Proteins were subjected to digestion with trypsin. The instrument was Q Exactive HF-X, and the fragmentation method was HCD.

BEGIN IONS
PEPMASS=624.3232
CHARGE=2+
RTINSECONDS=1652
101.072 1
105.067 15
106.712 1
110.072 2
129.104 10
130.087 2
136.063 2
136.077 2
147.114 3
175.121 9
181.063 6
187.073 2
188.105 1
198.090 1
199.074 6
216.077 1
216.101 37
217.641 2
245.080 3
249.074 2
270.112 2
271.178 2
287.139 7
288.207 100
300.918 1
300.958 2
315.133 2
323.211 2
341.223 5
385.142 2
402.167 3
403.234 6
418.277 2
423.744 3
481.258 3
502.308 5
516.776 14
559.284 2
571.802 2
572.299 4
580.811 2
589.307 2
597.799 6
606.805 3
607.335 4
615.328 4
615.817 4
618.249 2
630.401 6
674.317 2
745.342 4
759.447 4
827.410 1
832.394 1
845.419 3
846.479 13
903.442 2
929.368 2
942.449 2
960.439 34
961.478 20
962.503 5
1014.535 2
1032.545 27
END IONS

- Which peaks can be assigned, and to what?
  y1 175.121
y2 288.207
y3 403.234
y4 502.308
y5 630.401
y6 759.447
y7 846.479
y7(2+) 423.744
y8(2+) 481.258
y9 1032.545
y9(2+) 516.776
y10(2+) 580.811
b2 216.101
b3 287.139
b4 402.167
b6 618.249
b8 845.419
b9 960.439
y2-NH3 271.178
y9-H2O 1014.535
y10-H2O(2+) 571.802
y10-NH3(2+) 572.299
b2-H2O 198.090
b2-NH3 199.074
b3-NH3 270.112
b4-NH3 385.142
a2 188.105
internal AD 187.073
internal QAD 315.133
imm Q 101.072

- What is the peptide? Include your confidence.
  - SQADSEKVDIR [very high, 99%]

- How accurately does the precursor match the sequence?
  Using the theoretical m/z of 624.3149, one obtains an error of +13.2 ppm.

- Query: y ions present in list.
  y1, y2, y3, y4, y5, y6, y7, y8, y9 and y10.

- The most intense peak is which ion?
  For m/z 288.207, the assignment is y2: the last 2 residues (IR), charge 1+.

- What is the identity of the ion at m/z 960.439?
  The ion observed at m/z 960.439 is b9. It represents the first 9 residues (SQADSEKVD), charge 1+.